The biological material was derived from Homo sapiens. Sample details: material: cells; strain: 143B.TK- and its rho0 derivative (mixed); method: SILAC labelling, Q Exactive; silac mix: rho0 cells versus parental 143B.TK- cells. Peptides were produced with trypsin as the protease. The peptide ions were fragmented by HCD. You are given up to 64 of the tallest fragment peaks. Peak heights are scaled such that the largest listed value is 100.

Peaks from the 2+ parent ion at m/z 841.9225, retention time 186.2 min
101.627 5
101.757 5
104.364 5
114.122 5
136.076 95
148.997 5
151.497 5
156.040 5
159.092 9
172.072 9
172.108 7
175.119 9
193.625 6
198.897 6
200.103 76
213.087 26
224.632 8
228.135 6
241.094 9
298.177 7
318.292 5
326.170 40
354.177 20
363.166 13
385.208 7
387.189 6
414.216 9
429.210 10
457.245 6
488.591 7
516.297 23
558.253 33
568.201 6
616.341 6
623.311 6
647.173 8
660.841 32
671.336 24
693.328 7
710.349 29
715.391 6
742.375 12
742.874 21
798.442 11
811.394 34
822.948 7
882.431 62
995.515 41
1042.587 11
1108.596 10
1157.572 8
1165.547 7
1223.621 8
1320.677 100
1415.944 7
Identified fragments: 175.12 -> y(1) +R | 623.31 -> y(5) | 710.35 -> y(6) +S | 811.39 -> y(7) +T | 882.43 -> y(8) +A | 995.52 -> y(9) +L | 1108.60 -> y(10) +L | 1223.62 -> y(11) +D | 1320.68 -> y(12) +P | 660.84 -> y(12)^2+ | 742.38 -> y(13)^2+ +Y | 200.10 -> b(2) +(+43.01)-GV | 363.17 -> b(3) +Y | 172.11 -> a(2) | 213.09 -> internal PD | 326.17 -> internal PDL | 136.08 -> immonium Y | 742.87 -> y(13)^2+ M+1
Interpretation: (+43.01)-GVYPDLLATSGDYLR (0.99)
Precursor error: -0.4 ppm
Share of listed intensity explained: 65%
Cleavages seen: 10 of 14
Observed mass: 1681.830 Da
Residues whose order the peaks leave open: G1-V2, G11-L14